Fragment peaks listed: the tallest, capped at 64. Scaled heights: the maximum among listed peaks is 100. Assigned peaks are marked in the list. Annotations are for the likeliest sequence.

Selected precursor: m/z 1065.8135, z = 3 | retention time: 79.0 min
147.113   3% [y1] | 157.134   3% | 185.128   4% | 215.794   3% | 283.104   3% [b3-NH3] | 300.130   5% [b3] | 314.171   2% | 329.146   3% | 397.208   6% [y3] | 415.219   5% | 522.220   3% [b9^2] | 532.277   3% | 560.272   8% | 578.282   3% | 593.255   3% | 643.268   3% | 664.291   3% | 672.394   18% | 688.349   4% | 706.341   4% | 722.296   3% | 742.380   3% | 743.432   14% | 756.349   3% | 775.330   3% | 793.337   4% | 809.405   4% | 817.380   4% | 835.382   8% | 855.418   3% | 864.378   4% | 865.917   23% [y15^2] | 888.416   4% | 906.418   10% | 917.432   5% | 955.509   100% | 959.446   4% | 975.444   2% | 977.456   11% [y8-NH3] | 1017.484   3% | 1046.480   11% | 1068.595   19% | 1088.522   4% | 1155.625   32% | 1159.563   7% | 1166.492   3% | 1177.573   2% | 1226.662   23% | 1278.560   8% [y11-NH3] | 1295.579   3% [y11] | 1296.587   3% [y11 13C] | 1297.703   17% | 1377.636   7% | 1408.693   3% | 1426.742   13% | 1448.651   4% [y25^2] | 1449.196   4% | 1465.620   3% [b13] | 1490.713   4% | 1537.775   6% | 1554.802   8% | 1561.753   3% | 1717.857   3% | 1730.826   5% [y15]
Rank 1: NGQPESEDK[Carboxymethyl]YGTTPPQLDADSSYFLYSK
Estimated confidence: 35%

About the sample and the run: Sampled organism(s): Bos taurus. Experimental condition: material: testes parenchyma. The proteins were cleaved with trypsin. Which instrument and fragmentation? Q Exactive and HCD.